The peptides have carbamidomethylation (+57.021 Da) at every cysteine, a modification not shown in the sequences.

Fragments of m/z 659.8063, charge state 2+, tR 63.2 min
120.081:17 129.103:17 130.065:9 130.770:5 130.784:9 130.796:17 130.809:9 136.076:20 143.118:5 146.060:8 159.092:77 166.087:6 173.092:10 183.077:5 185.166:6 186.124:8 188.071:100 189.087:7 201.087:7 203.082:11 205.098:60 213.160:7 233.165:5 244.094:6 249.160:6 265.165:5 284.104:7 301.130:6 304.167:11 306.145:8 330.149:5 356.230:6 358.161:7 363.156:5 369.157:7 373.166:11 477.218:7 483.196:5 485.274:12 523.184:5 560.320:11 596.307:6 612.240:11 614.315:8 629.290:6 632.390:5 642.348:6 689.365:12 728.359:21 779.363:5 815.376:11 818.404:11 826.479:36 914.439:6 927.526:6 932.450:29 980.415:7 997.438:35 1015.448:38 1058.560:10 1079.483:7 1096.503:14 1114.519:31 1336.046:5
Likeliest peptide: EAWNEEGKAVW (firm)
Modified residues: none | Elemental formula: C60H83N15O19 | Error: -0.7 ppm | Cleavages seen: 7 of 10 | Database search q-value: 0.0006 | Protein match: Acetoacetyl-CoA synthetase (AACS, Q86V21) | Protein positions: 469-479 | Organism: Homo sapiens
Annotation: 159.09 = immonium W | 173.09 = a2 | 183.08 = b2-H2O | 186.12 = int GK | 201.09 = b2 | 205.10 = y1 | 244.09 = int NE | 301.13 = int WN | 304.17 = y2 | 356.23 = int GKAV | 369.16 = b3-H2O | 483.20 = b4-H2O | 560.32 = y5 | 612.24 = b5-H2O | 689.37 = y6 | 818.40 = y7 | 914.44 = y8-H2O | 932.45 = y8 | 997.44 = b9-H2O | 1015.45 = b9 | 1096.50 = b10-H2O | 1114.52 = b10

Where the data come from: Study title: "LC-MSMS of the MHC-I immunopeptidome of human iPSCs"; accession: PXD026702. The biological source of the sample is Homo sapiens. Recorded for this sample: strain: Fibro-iPSC; material: cells; treatment: interferon gamma; dose: 40 ng/mL; time: 72 hours; extract: MHC class I immunoprecipitation (W6/32). Digestion enzyme: none used. Measured on Q Exactive HF.